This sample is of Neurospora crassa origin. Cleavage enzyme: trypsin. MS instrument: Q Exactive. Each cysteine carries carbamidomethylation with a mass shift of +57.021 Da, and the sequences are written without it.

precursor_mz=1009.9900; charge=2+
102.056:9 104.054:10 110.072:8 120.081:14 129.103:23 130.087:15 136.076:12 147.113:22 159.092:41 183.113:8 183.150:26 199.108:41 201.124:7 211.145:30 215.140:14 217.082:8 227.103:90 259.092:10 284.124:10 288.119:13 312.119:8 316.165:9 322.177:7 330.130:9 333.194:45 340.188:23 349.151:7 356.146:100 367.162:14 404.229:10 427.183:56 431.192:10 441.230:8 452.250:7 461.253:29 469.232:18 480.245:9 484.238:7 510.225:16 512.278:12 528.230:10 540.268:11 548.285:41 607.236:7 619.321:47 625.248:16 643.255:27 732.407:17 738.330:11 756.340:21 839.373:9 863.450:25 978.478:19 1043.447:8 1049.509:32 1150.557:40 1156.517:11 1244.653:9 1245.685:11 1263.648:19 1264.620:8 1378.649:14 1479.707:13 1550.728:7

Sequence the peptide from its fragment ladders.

The neutral mass calculated from the precursor m/z 1009.9900 and charge 2+ is 2017.965 Da.

The y-ion series, read from the C-terminus, with a start of 19.018 (water plus a proton):
y1 147.113: +128.095 = K
y2 333.194: +186.081 = W
y3 404.229: +71.035 = A
y4 461.253: +57.024 = G
y5 548.285: +87.032 = S
y6 619.321: +71.036 = A
y7 732.407: +113.086 = L/I
y8 863.450: +131.043 = M
y9 978.478: +115.028 = D
y10 1049.509: +71.031 = A
y11 1150.557: +101.048 = T
y12 1263.648: +113.091 = L/I
y14 1479.707: +216.059 = a gap that could be D + T, or E + S
From the last y ion to the whole peptide (MH+): 539.27 = residues left unassigned

The b series is read from the N-terminus and starts from a proton (1.007):
b2 211.145: +210.138 = a gap that could be L/I + P
b3 340.188: +129.043 = E
b4 469.232: +129.044 = E
b5 540.268: +71.036 = A
b7 756.340: +216.072 = a gap that could be D + T, or E + S

Combined: (210.138 Da)EEA(216.072 Da)LTADMLASGAWK. These steps give only the mass of each gap. I and L are not distinguished.

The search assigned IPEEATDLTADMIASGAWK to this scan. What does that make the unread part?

210.138 Da is IP, whose residues add up to 210.137.
216.072 Da is TD, whose residues add up to 216.075.
Calculated mass 2017.967 Da; observed 2017.965 Da.

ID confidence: 0.99
Assigned peaks: 356.146: internal-PEE, 227.103: internal-PE, 427.183: internal-PEEA, 619.321: y6, 333.194: y2, 199.108: internal-PE-CO, 159.092: Imm-W, 548.285: y5, 1150.557: y11, 1049.509: y10, 211.145: b2, 461.253: y4, 643.255: internal-PEEATD, 183.150: a2, 863.450: y8, 340.188: b3, 129.103: y1-H2O, 147.113: y1, 756.340: b7, 1263.648: y12, 978.478: y9, 469.232: b4, 732.407: y7, 130.087: y1-NH3, 215.140: internal-LT, 1378.649: y13, 288.119: internal-ATD, 1479.707: y14, 540.268: b5, 738.330: b7-H2O, 104.054: Imm-M, 259.092: internal-EE, 528.230: internal-PEEAT, 404.229: y3, 330.130: internal-EEA, 102.056: Imm-E, 316.165: y2-NH3, 217.082: internal-TD, 312.119: internal-EEA-H2O, 322.177: b3-H2O